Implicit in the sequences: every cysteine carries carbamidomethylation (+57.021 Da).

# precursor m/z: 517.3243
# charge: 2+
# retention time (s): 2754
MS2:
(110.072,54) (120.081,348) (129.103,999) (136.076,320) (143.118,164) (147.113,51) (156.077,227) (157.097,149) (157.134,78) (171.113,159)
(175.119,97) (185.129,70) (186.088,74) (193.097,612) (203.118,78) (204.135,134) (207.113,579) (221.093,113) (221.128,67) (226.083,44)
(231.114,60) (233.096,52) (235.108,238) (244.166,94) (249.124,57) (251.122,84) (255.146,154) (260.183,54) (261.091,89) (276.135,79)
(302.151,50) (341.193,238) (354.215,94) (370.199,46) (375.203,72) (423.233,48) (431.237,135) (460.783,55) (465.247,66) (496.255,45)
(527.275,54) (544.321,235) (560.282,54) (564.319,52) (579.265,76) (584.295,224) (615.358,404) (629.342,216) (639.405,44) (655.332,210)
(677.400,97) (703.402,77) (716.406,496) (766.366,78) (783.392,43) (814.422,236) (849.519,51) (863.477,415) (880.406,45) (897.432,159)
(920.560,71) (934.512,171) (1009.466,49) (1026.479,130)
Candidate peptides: {"IAELHLLPK": 0.90}
PTMs: none
Precursor error: +0.9 ppm
Explained intensity: 17%
Cleavages seen: 6 of 8
Order not shown by the fragments: E3-H5
Fragment matches: 147.11 [y1] | 244.17 [y2] | 849.52 [y7] | 920.56 [y8] | 460.78 [y8^2+] | 185.13 [b2] | 564.32 [b5] | 677.40 [b6] | 129.10 [y1-18] | 157.13 [a2] | 110.07 [imm H]
Likely interfering peptide: GVSFMENQAGWHGK, 3+, precursor 516.57. Ions: 157.10 [b2] | 204.14 [y2] | 341.19 [y3] | 527.28 [y4] | 584.30 [y5] | 655.33 [y6] | 783.39 [y7] | 897.43 [y8] | 1026.48 [y9]

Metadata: The sample is from Moorella thermoacetica ATCC 39073. The protease used was trypsin. Fragment spectra were generated by HCD and measured on Orbitrap Fusion Lumos.